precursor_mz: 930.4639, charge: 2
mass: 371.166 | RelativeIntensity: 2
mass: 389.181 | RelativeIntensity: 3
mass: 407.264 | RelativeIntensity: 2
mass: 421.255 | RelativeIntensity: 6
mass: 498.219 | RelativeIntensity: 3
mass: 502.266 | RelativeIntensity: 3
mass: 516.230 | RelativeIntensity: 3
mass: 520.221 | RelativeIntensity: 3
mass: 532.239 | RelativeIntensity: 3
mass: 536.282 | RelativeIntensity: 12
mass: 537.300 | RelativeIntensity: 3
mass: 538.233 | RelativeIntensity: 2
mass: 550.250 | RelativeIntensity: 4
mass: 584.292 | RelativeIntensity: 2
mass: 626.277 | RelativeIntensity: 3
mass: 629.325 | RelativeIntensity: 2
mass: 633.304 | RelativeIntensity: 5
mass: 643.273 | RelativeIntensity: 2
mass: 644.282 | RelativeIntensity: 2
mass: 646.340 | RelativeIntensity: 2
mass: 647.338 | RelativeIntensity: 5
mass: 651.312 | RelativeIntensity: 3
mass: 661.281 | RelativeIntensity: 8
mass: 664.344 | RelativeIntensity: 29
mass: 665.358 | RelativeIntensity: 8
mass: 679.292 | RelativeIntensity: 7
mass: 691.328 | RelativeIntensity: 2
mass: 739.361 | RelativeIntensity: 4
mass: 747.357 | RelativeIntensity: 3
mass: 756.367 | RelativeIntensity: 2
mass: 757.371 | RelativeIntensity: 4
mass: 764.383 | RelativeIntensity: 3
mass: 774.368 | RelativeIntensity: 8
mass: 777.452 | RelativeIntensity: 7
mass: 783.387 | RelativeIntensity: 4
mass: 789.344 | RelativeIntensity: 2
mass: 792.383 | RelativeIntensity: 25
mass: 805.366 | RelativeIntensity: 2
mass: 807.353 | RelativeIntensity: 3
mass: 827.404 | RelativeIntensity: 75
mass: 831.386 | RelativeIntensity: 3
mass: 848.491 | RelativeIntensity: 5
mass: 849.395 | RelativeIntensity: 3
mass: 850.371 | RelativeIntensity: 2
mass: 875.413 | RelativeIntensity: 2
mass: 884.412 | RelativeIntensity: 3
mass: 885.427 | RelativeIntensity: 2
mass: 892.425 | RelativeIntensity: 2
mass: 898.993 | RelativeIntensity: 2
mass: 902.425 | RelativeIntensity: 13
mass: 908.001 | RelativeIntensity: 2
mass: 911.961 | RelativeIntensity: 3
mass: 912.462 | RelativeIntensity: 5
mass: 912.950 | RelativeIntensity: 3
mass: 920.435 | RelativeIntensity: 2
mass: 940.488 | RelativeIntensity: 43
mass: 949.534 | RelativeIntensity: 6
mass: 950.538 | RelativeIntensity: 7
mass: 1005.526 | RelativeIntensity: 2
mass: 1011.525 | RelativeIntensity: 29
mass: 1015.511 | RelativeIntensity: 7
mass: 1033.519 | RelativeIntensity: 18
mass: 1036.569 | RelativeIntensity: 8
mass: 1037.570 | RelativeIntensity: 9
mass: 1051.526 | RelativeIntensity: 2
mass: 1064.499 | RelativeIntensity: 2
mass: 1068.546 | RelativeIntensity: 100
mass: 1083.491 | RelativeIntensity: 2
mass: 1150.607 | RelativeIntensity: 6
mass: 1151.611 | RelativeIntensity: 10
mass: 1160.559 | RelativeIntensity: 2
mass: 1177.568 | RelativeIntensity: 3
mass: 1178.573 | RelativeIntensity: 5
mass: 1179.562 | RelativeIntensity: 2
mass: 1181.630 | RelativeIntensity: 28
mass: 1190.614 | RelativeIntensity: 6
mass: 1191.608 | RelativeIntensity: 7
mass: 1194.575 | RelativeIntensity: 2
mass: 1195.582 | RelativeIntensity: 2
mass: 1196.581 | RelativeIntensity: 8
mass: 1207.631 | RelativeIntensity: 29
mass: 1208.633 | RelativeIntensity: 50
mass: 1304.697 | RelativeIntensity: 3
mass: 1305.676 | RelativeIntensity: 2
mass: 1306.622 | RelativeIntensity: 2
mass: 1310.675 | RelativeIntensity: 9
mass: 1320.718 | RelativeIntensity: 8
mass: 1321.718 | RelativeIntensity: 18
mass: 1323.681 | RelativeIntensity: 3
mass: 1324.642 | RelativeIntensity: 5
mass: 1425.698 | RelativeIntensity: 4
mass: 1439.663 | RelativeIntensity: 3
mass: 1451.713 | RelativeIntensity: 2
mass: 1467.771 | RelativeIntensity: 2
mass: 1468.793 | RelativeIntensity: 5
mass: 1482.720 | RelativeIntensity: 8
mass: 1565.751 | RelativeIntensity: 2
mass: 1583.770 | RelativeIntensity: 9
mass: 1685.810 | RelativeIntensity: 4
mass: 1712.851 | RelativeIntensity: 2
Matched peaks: 1068.546 = y9, 827.404 = y6, 940.488 = y7, 664.344 = y5, 1011.525 = y8, 1181.630 = y10, 792.383 = b7, 1033.519 = b10, 902.425 = b9-H2O, 536.282 = y4, 1583.770 = y14, 1310.675 = y11, 774.368 = b7-H2O, 1196.581 = b11, 661.281 = b6-H2O, 1482.720 = y13, 679.292 = b6, 1015.511 = b10-H2O, 421.255 = y3, 1178.573 = b11-H2O, 1324.642 = b12, 783.387 = y14-H2O^2, 1425.698 = y12, 1685.810 = b15, 550.250 = b5, 849.395 = b8, 764.383 = a7, 532.239 = b5-H2O, 831.386 = b8-H2O, 1439.663 = b13, 1565.751 = y14-H2O, 1179.562 = b11-NH3, 1051.526 = y9-NH3, 920.435 = b9, 1306.622 = b12-H2O, 1005.526 = a10
Suggested sequence: YITGDQ(+0.98)LGALYQDFVR
Certainty: almost certain
Modified residues: deamidation on Q6; Calculated mass: 1858.9101 Da; Error: +1.7 ppm; Intensity explained: 62%; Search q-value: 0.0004; Protein match: Gamma-enolase (ENO2, P09104); Position in protein: 270-285; Residues the ladder does not order: Y1-I2, F14-V15

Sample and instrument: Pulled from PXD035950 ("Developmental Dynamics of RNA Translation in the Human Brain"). The sample under study is from Homo sapiens. Sample details: material: cerebral cortex; time: adult. Proteolysis was carried out with trypsin. The measurements used LTQ Orbitrap Velos as the mass spectrometer and CID for fragmentation.